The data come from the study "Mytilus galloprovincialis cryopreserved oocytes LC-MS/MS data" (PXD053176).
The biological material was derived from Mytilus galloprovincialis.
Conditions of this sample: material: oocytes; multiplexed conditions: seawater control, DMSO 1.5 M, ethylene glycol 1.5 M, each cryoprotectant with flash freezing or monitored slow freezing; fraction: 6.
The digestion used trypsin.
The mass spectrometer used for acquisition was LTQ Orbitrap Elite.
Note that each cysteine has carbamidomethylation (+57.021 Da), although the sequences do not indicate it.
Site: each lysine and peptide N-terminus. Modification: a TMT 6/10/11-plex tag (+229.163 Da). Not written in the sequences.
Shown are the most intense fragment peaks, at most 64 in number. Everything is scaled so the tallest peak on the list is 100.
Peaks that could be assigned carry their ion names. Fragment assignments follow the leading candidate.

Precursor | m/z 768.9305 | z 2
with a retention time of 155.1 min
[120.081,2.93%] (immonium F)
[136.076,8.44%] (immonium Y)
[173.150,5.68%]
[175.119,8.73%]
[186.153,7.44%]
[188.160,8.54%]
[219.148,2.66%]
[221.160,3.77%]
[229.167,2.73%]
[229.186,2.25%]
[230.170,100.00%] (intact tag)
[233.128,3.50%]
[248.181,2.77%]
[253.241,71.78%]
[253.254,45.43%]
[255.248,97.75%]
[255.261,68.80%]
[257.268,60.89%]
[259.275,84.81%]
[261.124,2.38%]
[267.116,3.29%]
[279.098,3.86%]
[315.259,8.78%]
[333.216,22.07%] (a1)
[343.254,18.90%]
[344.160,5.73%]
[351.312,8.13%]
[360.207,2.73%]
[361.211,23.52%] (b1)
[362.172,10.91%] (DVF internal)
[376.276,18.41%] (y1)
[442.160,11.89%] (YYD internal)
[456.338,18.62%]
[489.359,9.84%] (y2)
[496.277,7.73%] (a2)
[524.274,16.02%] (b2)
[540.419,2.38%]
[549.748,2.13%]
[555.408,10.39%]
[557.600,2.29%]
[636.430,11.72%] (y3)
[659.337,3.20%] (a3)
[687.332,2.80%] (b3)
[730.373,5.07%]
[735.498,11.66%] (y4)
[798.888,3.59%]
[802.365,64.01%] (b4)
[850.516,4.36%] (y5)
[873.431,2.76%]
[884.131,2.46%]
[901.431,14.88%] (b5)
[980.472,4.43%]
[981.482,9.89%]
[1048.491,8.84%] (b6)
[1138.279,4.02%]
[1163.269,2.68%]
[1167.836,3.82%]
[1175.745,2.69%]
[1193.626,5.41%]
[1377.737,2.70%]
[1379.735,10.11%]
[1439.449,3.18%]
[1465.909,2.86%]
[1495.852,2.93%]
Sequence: MYYDVFLK
Assignment confidence: very high
Molecular formula: C69[13C]8H115N11[15N]2O17S | Calculated monoisotopic mass: 1535.8464 Da | Backbone bonds with an ion: 7 of 7 | From protein: Succinate--CoA ligase [ADP-forming] subunit beta, mitochondrial (MGAL_10B061959, A0A8B6DSZ3) | Organism: Mytilus galloprovincialis | Neutral mass: 1535.846 Da | Stretches of unproven order: none